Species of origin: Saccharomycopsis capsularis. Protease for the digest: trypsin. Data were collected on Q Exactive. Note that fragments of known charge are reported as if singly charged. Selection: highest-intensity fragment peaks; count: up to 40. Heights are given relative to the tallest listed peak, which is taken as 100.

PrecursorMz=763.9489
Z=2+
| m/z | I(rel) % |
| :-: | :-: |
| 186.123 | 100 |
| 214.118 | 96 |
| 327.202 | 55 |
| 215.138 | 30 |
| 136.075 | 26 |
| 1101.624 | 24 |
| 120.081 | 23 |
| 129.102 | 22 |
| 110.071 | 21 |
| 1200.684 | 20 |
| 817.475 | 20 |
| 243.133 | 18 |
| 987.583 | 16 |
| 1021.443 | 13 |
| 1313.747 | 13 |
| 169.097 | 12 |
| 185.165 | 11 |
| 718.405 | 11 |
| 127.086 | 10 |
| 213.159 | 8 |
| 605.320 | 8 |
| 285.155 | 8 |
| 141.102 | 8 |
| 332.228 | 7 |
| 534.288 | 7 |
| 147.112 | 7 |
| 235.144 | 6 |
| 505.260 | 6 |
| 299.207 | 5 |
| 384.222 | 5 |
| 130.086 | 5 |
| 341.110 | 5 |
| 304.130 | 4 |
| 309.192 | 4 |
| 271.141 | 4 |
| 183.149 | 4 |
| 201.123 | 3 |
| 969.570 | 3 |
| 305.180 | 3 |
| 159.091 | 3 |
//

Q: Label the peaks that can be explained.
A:
147.112: y1
332.228: y3
534.288: y5
605.320: y6
718.405: y7
817.475: y8
987.583: y10
1101.624: y11
1200.684: y12
214.118: b2
327.202: b3
129.102: y1-H2O
130.086: y1-NH3
969.570: y10-H2O
309.192: b3-H2O
186.123: a2
299.207: a3
185.165: int. VI-CO
213.159: int. VI
271.141: int. VNG
285.155: int. NGI
384.222: int. IVNG

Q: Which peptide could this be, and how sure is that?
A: NVIVNGIVLASDGKK (prob. 99%)

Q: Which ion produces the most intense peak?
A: The peak at m/z 186.123 is the ion a2, which here means the first 2 residues (NV), charge 1+, minus CO.